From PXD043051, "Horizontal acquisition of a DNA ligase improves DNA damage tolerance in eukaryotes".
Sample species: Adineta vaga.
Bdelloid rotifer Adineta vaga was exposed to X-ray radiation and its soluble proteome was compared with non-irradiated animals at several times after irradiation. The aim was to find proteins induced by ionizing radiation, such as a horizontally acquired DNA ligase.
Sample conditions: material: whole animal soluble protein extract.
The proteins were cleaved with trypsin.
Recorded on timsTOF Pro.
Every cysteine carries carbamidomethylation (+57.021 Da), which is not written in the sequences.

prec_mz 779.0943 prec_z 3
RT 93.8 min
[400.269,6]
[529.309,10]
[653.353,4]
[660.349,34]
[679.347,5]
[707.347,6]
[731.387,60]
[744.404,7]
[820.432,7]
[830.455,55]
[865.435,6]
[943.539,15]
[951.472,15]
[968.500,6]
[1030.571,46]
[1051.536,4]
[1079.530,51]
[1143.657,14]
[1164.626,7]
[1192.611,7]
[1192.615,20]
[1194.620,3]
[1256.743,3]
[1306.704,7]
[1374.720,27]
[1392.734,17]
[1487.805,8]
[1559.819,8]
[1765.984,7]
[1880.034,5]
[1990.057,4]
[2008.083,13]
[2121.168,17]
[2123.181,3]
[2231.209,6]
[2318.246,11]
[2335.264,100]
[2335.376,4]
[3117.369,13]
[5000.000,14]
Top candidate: DVIQNHLMQILSIVAMEKPR
How sure: 99%
Also possible: none in contention
Mods: none | Molecular formula: C102H175N29O29S2 | Precursor mass error: +2.5 ppm | Cleavages seen: 16 of 19 | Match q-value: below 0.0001 | Residues the ladder does not order: D1-V2, K18-R20
Marked peaks: y3 400.269; y4 529.309; y5 660.349; y6 731.387; y7 830.455; y8 943.539; y9 1030.571; y10 1143.657; y11 1256.743; y15 1765.984; y16 1880.034; y17 2008.083; y18 2121.168; b6 707.347; b7 820.432; b8 951.472; b9 1079.530; b10 1192.615; b11^2 653.353; b12 1392.734; b17^2 968.500; y17-H2O 1990.057; b12-H2O 1374.720; b13-H2O 1487.805; b13-H2O^2 744.404; a6 679.347; a9 1051.536; a10 1164.626; p 2335.264